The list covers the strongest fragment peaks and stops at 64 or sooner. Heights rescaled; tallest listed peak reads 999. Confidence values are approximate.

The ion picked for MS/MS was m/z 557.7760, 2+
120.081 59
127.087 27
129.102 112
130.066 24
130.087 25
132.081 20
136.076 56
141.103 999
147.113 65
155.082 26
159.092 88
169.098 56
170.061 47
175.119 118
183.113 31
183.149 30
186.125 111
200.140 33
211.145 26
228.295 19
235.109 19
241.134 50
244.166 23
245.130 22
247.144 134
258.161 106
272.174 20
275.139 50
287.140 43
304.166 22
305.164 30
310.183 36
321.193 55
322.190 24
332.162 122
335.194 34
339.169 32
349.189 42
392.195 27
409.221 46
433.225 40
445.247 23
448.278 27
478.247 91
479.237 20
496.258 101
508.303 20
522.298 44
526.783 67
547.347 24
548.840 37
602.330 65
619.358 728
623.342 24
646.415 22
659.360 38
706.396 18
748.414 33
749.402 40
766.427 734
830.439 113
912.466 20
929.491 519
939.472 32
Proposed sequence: QAEYTDFLK
Posterior probability: 90%
Mods: none | Molecular formula: C51H75N11O17 | Calculated mass: 1113.5342 Da | Precursor mass error: +2.9 ppm | Matched intensity: 7% | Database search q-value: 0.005
Peak assignments: 147.113: y1, 522.298: y4, 623.342: y5, 129.102: y1-H2O, 130.087: y1-NH3, 120.081: F immonium, 136.076: Y immonium
Likely also present: QVQLVVITSK (2+), giving 335.194: y3, 448.278: y4, 547.347: y5, 646.415: y6

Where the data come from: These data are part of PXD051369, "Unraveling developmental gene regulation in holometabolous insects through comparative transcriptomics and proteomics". Sample origin: Bombyx mori. Sample details: material: whole animal; time: pupa, day 3 post-pupation; stage: pupa. Digest: trypsin. Mass spectrometer Orbitrap Exploris 480, fragmentation HCD.